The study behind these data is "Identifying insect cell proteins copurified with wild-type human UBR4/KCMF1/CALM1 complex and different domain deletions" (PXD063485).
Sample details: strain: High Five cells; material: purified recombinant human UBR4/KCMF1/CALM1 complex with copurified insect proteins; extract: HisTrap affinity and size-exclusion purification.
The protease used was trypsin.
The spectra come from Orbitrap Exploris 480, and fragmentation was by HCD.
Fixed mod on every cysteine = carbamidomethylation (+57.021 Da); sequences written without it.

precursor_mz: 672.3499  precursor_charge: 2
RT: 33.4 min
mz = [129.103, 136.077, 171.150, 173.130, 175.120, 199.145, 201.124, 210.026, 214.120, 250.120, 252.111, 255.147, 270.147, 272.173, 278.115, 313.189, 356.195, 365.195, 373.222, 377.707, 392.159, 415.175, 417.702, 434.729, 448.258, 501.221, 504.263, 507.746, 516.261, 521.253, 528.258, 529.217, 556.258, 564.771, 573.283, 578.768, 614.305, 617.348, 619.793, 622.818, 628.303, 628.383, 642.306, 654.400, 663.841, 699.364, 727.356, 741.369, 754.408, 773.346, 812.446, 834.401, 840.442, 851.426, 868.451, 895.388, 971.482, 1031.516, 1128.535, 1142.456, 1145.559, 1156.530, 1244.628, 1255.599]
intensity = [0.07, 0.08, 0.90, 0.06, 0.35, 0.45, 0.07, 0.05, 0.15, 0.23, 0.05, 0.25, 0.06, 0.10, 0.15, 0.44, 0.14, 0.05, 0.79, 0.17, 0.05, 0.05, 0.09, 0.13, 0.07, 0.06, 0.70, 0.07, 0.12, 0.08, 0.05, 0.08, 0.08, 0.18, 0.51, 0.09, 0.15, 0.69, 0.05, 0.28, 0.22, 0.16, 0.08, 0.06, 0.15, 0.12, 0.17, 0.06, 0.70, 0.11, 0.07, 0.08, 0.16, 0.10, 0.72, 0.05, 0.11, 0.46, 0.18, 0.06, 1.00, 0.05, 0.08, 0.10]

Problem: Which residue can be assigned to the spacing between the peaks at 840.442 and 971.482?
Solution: The residue matching the gap of 131.040 is methionine (M), residue mass 131.040.

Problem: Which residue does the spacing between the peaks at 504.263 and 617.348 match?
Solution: For a gap of 113.085, the match is leucine or isoleucine (L/I), with residue mass 113.084.

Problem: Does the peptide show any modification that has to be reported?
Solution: No modification to report.

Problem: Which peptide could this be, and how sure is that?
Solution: {"VVNYNHLMPTR": "high, 99%"}

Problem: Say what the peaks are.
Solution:
- 136.077: imm. Y
- 171.150: a2
- 175.120: y1
- 199.145: b2
- 214.120: int. VN
- 250.120: int. NY-CO
- 252.111: int. NH
- 278.115: int. NY
- 313.189: b3
- 356.195: y3-NH3
- 365.195: int. NHL
- 373.222: y3
- 377.707: y6 2+
- 392.159: int. NYN
- 415.175: int. YNH
- 434.729: y7 2+
- 504.263: y4
- 507.746: y8-NH3 2+
- 516.261: y8 2+
- 528.258: int. YNHL
- 529.217: int. NYNH
- 564.771: y9-NH3 2+
- 573.283: y9 2+
- 614.305: y10-NH3 2+
- 617.348: y5
- 622.818: y10 2+
- 663.841: p-NH3 2+
- 699.364: a6
- 727.356: b6
- 754.408: y6
- 812.446: a7
- 840.442: b7
- 851.426: y7-NH3
- 868.451: y7
- 971.482: b8
- 1031.516: y8
- 1128.535: y9-NH3
- 1145.559: y9
- 1244.628: y10

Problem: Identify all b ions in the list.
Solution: b2, b3, b6, b7 and b8.